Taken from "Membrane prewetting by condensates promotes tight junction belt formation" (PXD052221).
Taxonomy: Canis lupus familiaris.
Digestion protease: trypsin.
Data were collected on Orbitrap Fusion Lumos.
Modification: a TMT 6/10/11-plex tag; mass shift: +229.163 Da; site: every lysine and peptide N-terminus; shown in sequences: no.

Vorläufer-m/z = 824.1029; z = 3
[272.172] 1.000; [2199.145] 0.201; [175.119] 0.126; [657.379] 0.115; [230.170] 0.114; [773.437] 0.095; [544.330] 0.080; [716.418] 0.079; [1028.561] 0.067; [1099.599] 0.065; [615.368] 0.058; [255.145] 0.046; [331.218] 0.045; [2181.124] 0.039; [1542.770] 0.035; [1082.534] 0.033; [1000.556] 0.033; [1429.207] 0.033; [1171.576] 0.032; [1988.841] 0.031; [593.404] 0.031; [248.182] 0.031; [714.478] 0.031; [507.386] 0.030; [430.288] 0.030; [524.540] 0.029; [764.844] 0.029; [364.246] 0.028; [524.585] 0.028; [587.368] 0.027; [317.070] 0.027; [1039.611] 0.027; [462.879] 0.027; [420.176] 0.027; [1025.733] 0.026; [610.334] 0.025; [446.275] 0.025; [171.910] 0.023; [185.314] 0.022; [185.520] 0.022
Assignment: TVNATGPSAAPGSSDKPSDPR, 99%
PTMs: only the fixed ones
Calculated monoisotopic mass: 2469.2865 Da
Precursor error: +0.1 ppm
Explained intensity: 76%
Bonds covered: 11 of 20
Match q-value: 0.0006
Explained peaks:
y2: 272.172
b19: 2199.145
y1: 175.119
SDKP internal: 657.379
intact tag: 230.170
b6: 773.437
b3: 544.330
b5: 716.418
b9: 1028.561
b10: 1099.599
b4: 615.368
y2-NH3: 255.145
b1: 331.218
b19-H2O: 2181.124
b15: 1542.770
b2: 430.288